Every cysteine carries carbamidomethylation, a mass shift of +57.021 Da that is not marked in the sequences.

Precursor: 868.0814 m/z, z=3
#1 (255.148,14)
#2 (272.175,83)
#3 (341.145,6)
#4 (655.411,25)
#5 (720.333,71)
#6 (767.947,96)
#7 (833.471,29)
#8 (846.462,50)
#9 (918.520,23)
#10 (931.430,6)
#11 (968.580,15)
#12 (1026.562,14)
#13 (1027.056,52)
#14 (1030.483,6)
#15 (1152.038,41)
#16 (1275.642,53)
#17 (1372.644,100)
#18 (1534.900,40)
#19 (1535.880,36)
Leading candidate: WIDQGVGCSKVPDINNVGLMEDR
P(correct): 60%
Measured neutral mass: 2601.222 Da
Ions assigned:
#1 (255.148,14) [?]
#2 (272.175,83) [a2]
#3 (341.145,6) [?]
#4 (655.411,25) [?]
#5 (720.333,71) [y6]
#6 (767.947,96) [?]
#7 (833.471,29) [?]
#8 (846.462,50) [?]
#9 (918.520,23) [?]
#10 (931.430,6) [?]
#11 (968.580,15) [?]
#12 (1026.562,14) [?]
#13 (1027.056,52) [?]
#14 (1030.483,6) [y19++]
#15 (1152.038,41) [y21++]
#16 (1275.642,53) [?]
#17 (1372.644,100) [y12]
#18 (1534.900,40) [?]
#19 (1535.880,36) [?]

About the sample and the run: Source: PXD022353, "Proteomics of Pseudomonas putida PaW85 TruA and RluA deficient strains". Sample source (organism): Pseudomonas putida KT2440. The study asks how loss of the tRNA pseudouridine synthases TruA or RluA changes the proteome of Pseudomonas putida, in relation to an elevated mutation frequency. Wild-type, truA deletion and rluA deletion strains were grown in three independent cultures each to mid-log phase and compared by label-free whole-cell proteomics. Cells grown in M9 glucose + casamino acids to mid-log (OD580 ~1.0); whole-cell proteome trypsin digested; label-free LC-MS/MS on Agilent 1200 nanoLC with LTQ Orbitrap XL; MaxQuant/Perseus quantification. Digestion was done with trypsin. The experiment used LTQ Orbitrap XL as its mass spectrometer.